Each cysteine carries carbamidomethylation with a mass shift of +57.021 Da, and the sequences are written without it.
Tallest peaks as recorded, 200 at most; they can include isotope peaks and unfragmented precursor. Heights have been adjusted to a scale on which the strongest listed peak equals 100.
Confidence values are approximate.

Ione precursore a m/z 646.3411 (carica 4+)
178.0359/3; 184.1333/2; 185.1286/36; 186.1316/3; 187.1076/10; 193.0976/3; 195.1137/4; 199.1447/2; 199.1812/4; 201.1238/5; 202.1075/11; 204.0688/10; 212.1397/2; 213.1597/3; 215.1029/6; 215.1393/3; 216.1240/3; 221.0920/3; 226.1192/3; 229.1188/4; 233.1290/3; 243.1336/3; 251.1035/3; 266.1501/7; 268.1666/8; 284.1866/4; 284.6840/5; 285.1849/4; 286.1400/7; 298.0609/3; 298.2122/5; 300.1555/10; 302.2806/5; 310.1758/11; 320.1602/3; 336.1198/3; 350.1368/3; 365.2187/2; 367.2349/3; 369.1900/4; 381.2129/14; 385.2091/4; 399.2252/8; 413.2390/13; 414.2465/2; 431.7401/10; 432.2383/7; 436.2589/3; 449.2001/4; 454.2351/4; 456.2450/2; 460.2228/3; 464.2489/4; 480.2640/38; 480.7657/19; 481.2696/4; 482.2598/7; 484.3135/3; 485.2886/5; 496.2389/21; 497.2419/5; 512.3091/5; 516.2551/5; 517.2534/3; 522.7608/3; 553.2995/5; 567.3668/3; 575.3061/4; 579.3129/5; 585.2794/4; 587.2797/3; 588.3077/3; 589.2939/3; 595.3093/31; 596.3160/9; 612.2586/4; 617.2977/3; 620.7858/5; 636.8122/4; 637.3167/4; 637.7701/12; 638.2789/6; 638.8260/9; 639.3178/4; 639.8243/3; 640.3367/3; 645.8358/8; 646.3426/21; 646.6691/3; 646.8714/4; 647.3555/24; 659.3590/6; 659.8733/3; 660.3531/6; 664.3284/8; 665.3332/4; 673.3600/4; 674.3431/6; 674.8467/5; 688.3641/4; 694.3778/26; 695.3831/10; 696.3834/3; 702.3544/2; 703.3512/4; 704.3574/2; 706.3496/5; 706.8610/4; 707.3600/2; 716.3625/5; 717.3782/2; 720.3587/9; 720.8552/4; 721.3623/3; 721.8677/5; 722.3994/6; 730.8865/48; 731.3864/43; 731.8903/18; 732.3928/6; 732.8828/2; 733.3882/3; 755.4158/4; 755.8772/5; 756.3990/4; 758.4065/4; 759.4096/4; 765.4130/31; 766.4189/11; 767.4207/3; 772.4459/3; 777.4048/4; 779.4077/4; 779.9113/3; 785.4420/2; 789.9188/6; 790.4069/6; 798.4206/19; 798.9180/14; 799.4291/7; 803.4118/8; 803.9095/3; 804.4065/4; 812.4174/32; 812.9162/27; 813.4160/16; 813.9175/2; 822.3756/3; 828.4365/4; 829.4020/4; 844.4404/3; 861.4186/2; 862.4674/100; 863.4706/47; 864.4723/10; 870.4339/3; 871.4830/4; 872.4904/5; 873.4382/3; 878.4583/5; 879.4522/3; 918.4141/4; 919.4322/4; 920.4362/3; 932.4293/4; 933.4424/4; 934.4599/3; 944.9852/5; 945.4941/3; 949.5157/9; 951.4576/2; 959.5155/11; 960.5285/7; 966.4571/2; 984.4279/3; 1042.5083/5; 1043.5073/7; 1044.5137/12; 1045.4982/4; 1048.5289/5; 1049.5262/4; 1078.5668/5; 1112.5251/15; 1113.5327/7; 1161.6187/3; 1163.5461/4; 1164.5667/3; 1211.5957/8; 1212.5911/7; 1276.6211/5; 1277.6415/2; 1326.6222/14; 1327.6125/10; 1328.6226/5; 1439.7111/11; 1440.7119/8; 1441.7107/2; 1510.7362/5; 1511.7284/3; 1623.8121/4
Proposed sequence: IALDVKDKLEGYDYPPAVVDAYK
How sure: 99%
Alternative assignments: -
PTMs: none | Chemical formula: C120H184N26O37 | Error: +1.4 ppm | Bonds covered: 13 of 22 | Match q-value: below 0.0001 | Species: Ectocarpus siliculosus | Measured neutral mass: 2581.335 Da
Interpreted peaks: {"185.13": "b2+", "186.13": "b2+ 13C", "187.11": "internal DV-CO", "193.10": "internal GY-CO", "195.11": "internal PP", "199.14": "internal VV", "201.12": "internal LD-CO", "215.10": "internal DV", "215.14": "internal LE-CO", "221.09": "internal GY", "229.12": "internal LD", "243.13": "internal LE", "266.15": "internal PPA", "268.17": "internal PAV", "286.14": "internal VDA", "298.21": "b3+", "300.16": "internal ALD", "310.18": "y2+", "336.12": "internal GYD", "350.14": "internal EGY", "365.22": "internal PPAV", "367.23": "internal PAVV", "381.21": "y3+", "385.21": "internal AVVD", "399.23": "internal ALDV", "413.24": "b4+", "414.25": "b4+ 13C", "431.74": "y8++", "432.24": "y8++ 13C", "449.20": "internal VDAY", "480.26": "y9++", "480.77": "y9++ 13C", "481.27": "y9++ 13C2", "482.26": "internal PAVVD", "484.31": "a5+", "496.24": "y4+", "497.24": "y4+ 13C", "512.31": "b5+", "553.30": "internal PAVVDA", "579.31": "internal PPAVVD", "595.31": "y5+", "596.32": "y5+ 13C", "646.34": "parent++++", "694.38": "y6+", "695.38": "y6+ 13C", "696.38": "y6+ 13C2", "730.89": "b13++", "731.39": "b13++ 13C", "731.89": "b13++ 13C2", "732.39": "b13++ 13C3", "765.41": "y7+", "766.42": "y7+ 13C", "767.42": "y7+ 13C2", "803.41": "b14-H2O++", "803.91": "b14-H2O++ 13C", "804.41": "b14-H2O++ 13C2", "812.42": "b14++", "812.92": "b14++ 13C", "813.42": "b14++ 13C2", "813.92": "b14++ 13C3", "862.47": "y8+", "863.47": "y8+ 13C", "864.47": "y8+ 13C2", "944.99": "b17++", "945.49": "b17++ 13C", "959.52": "y9+", "1623.81": "b14+"}

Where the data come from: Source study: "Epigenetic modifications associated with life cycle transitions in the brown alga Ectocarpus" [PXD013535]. The origin of the sample is Ectocarpus siliculosus. Recorded for this sample: strain: Ec32; material: histones from isolated nuclei; extract: acid-extracted histones, SDS-PAGE gel band, protease digest. Proteolytic enzyme: trypsin. How were the spectra acquired? On Q Exactive HF-X, using HCD.